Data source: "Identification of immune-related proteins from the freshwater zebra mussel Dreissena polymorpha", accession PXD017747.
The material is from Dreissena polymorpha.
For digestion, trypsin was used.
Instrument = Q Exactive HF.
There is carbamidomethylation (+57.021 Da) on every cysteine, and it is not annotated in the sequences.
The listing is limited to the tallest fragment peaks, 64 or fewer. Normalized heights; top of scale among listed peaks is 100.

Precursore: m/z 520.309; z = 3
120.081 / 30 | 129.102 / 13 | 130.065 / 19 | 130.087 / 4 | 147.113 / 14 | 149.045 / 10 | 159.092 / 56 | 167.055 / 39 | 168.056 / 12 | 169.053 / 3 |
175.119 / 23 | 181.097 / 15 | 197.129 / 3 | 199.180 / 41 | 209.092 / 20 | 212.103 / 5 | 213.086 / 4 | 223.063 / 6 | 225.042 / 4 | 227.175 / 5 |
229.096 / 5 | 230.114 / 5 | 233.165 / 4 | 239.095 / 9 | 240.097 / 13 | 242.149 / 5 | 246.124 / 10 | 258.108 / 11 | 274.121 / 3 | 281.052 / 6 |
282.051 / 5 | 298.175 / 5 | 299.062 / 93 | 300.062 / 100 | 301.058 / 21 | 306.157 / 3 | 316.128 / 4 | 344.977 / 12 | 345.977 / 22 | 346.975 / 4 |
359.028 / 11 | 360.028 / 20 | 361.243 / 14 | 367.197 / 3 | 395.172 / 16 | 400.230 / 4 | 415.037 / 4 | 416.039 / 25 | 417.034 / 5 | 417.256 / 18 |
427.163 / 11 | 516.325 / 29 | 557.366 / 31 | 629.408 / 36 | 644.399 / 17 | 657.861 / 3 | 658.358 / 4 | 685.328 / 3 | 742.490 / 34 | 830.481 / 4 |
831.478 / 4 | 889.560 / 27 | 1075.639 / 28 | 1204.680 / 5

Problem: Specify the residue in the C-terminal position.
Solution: Arginine, symbol R.

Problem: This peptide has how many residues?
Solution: 12 residues long.

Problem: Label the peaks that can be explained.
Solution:
imm F 120.081
imm W 159.092
y1 175.119
a2 199.180
b2 227.175
y3-NH3 400.230
y3 417.256
y4 516.325
y5 629.408
y10-NH3²⁺ 658.358
y6 742.490
y7 889.560
y8 1075.639
y9 1204.680

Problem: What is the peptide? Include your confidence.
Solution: LLQEWFLLVNKR
Estimated confidence: 99%

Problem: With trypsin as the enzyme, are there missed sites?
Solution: Yes, 1; the enzyme did not cut after K11.

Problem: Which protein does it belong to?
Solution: BMERB domain-containing protein (DPMN_097013, A0A9D4LCG9), residues 309 to 320.

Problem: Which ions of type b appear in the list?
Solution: b2.